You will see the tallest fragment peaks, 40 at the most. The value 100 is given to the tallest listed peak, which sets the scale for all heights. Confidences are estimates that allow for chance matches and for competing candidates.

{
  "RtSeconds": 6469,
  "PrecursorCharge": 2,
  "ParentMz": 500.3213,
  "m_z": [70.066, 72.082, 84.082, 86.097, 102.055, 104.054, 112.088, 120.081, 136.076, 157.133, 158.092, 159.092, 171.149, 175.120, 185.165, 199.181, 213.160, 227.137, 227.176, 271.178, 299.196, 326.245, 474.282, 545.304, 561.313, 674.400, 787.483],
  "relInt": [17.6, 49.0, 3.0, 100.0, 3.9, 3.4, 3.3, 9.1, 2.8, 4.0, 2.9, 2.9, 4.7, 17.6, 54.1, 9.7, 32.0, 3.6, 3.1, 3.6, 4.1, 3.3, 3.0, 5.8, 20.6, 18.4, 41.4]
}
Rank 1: LVLISWLR
Probability correct: 99%
Mods: none
Monoisotopic mass: 998.6277 Da
Error: +0.4 ppm
Intensity explained: 85%
Measured neutral mass: 998.628 Da
Annotation:
86.097: immonium L/I
185.165: a(2)
72.082: immonium V
787.483: y(6)
213.160: b(2)
561.313: y(4)
674.400: y(5)
175.120: y(1)
199.181: LI-CO internal
271.178: y(2)-NH3
326.245: b(3)
112.088: immonium R-NH3
227.176: LI internal
474.282: y(3)
159.092: immonium W
158.092: y(1)-NH3

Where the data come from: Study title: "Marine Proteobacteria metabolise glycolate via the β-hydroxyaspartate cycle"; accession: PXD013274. The analysed material came from Paracoccus denitrificans PD1222. Protein digestion was performed with trypsin. Measurements were performed with Q Exactive as the instrument.